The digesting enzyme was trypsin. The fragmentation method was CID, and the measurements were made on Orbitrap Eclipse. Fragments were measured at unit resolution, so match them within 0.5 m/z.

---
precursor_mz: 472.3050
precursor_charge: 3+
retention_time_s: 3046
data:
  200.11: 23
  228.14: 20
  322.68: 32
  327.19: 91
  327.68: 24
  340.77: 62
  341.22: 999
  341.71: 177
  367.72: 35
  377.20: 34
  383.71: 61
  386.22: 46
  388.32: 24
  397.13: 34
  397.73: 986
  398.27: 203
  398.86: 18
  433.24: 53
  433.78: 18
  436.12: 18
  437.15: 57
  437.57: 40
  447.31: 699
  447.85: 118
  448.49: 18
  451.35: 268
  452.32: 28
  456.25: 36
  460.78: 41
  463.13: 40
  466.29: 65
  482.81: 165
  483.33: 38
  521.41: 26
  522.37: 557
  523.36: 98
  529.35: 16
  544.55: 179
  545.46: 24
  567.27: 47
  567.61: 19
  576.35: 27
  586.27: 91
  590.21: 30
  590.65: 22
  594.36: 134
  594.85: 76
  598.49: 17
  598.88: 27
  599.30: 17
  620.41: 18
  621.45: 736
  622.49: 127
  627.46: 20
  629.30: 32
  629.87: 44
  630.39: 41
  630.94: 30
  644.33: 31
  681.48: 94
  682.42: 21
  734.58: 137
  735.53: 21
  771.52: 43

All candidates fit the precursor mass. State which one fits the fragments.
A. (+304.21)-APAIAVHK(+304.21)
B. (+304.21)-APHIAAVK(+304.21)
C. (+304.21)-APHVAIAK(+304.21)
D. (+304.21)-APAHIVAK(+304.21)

(+304.21)-APAHIVAK(+304.21), listed as D. b and y ions that find a matching peak: 4 for A, 5 for B, 4 for C and 12 for D.

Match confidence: confident, 98%
Peak annotations:
* 341.22 = b4²⁺
* 397.73 = b5²⁺
* 621.45 = y3
* 447.31 = b6²⁺
* 522.37 = y2
* 451.35 = y1
* 482.81 = b7²⁺
* 734.58 = y4
* 622.49 = y3 M+1
* 523.36 = y2 M+1
* 681.48 = b4
* 452.32 = y1 M+1
* 682.42 = b4 M+1
* 735.53 = y4 M+1